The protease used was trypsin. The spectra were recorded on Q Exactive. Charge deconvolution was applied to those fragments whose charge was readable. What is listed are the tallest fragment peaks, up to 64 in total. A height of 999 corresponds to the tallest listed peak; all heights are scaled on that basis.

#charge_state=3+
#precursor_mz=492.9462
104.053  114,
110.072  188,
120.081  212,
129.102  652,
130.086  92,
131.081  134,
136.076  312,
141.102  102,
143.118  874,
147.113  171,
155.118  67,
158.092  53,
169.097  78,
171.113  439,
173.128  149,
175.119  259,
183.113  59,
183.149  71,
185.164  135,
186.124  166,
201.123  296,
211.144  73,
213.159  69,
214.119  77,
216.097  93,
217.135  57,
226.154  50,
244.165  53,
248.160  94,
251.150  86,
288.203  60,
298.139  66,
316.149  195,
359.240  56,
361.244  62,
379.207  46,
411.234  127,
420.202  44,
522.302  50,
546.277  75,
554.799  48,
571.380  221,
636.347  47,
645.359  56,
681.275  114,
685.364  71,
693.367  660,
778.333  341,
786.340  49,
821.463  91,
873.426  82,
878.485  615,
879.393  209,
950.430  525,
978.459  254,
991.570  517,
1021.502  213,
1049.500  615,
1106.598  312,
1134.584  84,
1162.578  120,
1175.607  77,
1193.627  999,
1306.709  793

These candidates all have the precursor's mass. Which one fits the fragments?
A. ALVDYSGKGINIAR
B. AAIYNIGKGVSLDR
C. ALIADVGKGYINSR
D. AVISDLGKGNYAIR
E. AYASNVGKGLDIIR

Final answer: D, AVISDLGKGNYAIR. Per candidate, the matched b and y ions number 3 for A, 1 for B, 2 for C, 14 for D and 2 for E.

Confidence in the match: 99%
What each peak is:
- imm. Y, 136.08
- a2, 143.12
- y1-NH3, 158.09
- b2, 171.11
- int IS-CO, 173.13
- y1, 175.12
- int IS-H2O, 183.11
- int VI-CO, 185.16
- int GK, 186.12
- int IS, 201.12
- int VI, 213.16
- y2, 288.20
- int ISD-H2O, 298.14
- int ISD, 316.15
- y3, 359.24
- y7^2+, 411.23
- y4, 522.30
- y5, 636.35
- y6, 693.37
- y7, 821.46
- y8, 878.49
- y9, 991.57
- y10, 1106.60
- y11-H2O, 1175.61
- y11, 1193.63
- y12, 1306.71